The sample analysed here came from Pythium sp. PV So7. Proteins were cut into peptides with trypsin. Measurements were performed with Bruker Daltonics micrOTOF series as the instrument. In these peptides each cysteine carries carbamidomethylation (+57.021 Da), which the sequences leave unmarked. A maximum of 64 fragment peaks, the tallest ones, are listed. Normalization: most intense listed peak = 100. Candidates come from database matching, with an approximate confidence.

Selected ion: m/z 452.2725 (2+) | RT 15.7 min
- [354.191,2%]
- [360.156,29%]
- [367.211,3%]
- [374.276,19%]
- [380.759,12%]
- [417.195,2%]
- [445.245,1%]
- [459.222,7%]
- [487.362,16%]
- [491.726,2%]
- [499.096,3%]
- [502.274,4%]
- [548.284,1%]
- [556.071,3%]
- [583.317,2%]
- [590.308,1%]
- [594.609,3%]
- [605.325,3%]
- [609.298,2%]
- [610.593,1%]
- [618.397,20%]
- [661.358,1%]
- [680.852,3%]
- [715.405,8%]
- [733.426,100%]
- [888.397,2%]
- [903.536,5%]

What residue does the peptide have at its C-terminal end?
K (lysine).

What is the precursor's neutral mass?
Taking the proton mass 1.00728 off the m/z and then multiplying by 2 gives 902.530 Da.

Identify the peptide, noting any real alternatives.
GIDMIVKK (prob. 0.95)

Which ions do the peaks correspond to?
733.426 y6 | 360.156 internal IDM | 618.397 y5 | 374.276 y3 | 487.362 y4 | 715.405 y6-H2O | 903.536 p | 367.211 y6^2

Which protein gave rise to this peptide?
Secreted protein (P43SY_003259, A0AAD5LY09, Pythium insidiosum), residues 90 to 97 (other genes whose proteins hold it: 1).

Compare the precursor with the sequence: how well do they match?
Taking 452.2702 as the calculated m/z, the error equals +5.0 ppm.

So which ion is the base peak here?
The peak at m/z 733.426 is y6: the last 6 residues (DMIVKK), charge 1+.

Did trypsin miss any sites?
The sequence shows 1: after K7.